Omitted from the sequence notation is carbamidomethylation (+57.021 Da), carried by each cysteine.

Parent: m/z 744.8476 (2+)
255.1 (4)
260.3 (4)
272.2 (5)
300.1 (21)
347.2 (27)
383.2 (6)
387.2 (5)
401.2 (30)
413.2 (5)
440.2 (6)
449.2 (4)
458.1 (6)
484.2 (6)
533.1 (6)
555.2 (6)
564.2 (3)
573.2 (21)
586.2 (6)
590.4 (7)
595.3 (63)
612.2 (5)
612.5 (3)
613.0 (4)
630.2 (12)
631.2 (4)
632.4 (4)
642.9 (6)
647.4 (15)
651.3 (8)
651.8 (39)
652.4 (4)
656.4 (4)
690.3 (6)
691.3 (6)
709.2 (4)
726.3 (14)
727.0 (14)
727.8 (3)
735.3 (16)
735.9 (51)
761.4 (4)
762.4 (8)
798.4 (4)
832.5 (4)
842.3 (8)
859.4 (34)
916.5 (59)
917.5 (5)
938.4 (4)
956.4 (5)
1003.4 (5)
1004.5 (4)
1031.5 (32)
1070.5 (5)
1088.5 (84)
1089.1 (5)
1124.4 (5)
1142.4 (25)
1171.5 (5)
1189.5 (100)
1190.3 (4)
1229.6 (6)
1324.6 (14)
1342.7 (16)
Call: DAITGDGPDGGWSIK, 99%
Chemical formula: C64H97N17O24; Theoretical neutral mass: 1487.6892 Da; Intensity explained: 83%; Cleavages seen: 13 of 14; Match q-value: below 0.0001; Neutral mass: 1487.681 Da; Residues the ladder does not order: D1-A2
Explained peaks: y2 260.3; a3 272.2; b3 300.1; y3 347.2; b4-H2O 383.2; b4 401.2; b5-H2O 440.2; b5 458.1; y4 533.1; b6-H2O 555.2; b6 573.2; y5 590.4; y12²⁺ 595.3; b7-H2O 612.2; b7 630.2; b7 13C 631.2; y6 647.4; y13²⁺ 651.8; b8-H2O 709.2; precursor-H2O²⁺ 735.9; y7 762.4; b9 842.3; y8 859.4; y9 916.5; y9 13C 917.5; b11-H2O 938.4; b11 956.4; y10 1031.5; y11-H2O 1070.5; y11 1088.5; b12-H2O 1124.4; b12 1142.4; y12-H2O 1171.5; y12 1189.5; b13 1229.6; b14-H2O 1324.6; b14 1342.7

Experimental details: The sample material stems from Prymnesium parvum. Recorded for this sample: strain: 12B1; material: lyophilized cell pellet; extract: tryptic peptides (urea/SDS lysate). Digestion of the proteins employed trypsin. Data were collected with CID fragmentation on Orbitrap Fusion. Fragment masses are of low resolution, good to about 0.5 m/z.